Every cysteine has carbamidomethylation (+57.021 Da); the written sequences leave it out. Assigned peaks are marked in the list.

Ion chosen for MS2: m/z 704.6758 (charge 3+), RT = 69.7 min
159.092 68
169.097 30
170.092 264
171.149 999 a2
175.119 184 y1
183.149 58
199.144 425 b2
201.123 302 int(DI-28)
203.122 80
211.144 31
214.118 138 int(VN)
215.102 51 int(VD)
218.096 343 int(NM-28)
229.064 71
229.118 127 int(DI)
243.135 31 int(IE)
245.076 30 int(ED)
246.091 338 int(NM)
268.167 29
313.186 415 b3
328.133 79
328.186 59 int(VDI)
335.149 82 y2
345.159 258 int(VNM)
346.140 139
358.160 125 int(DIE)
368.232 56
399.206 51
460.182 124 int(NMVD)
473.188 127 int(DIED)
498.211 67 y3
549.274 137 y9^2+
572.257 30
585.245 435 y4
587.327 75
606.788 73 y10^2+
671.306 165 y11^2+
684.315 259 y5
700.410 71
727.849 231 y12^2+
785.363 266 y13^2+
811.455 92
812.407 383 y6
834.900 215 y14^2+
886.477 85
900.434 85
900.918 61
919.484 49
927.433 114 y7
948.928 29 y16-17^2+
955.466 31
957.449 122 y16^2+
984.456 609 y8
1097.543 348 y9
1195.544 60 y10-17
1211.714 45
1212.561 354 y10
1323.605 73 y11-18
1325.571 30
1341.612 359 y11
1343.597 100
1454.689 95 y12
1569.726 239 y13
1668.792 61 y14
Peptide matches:
1) VVNMVDIEDLGDKVSYCR 0.99
Mods: only the fixed ones | Calculated monoisotopic mass: 2111.0027 Da | Precursor error: +1.3 ppm | Explained intensity: 84% | Cleavages seen: 16 of 17 | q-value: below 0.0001 | Protein: CDGSH iron-sulfur domain-containing protein 2 homologue (DPMN_024054, A0A9D4LNE3) | Taxon: Dreissena polymorpha | Observed mass: 2111.006 Da

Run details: Sample source (organism): Dreissena polymorpha. Digested with trypsin. MS used: Q Exactive HF.